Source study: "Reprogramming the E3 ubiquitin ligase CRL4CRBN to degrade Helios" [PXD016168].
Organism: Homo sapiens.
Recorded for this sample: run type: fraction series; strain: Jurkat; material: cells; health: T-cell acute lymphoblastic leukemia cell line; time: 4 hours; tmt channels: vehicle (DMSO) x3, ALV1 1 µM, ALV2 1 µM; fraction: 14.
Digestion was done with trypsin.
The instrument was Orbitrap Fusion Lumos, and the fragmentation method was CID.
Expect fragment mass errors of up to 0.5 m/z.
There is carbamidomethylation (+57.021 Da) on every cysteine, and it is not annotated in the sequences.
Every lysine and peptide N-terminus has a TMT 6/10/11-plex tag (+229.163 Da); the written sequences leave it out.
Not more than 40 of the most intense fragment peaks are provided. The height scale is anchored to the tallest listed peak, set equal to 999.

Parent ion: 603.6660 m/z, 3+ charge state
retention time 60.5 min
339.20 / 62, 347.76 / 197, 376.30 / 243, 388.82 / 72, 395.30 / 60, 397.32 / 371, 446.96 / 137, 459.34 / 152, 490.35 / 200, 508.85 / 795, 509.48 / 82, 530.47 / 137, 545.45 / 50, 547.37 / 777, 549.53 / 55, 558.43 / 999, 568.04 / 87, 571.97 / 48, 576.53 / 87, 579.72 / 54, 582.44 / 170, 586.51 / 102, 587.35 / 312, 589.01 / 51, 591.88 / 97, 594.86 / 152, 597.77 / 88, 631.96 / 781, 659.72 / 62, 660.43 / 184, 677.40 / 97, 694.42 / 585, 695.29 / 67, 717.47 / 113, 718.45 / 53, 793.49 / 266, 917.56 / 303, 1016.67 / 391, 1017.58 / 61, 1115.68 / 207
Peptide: TLTDEQVVM(+15.99)GNK
Chance of being right: 0.99
Calculated monoisotopic mass: 1807.9755 Da | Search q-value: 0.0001 | Source protein: Vacuolar protein sorting-associated protein 8 homolog (VPS8, Q8N3P4) | Protein positions: 713-724 | Species: Homo sapiens
Assigned peaks:
- y4++, 347.76
- y1+, 376.30
- b5++, 395.30
- y5++, 397.32
- y6++, 446.96
- b6++, 459.34
- y2+, 490.35
- b7++, 508.85
- b3+, 545.45
- y3+, 547.37
- b8-H2O++, 549.53
- b8++, 558.43
- p-H2O+++, 597.77
- b9++, 631.96
- b4+, 660.43
- y4-NH3+, 677.40
- y4+, 694.42
- y4+ iso1, 695.29
- b11++, 717.47
- y5+, 793.49
- b6+, 917.56
- b7+, 1016.67
- b7+ iso1, 1017.58
- b8+, 1115.68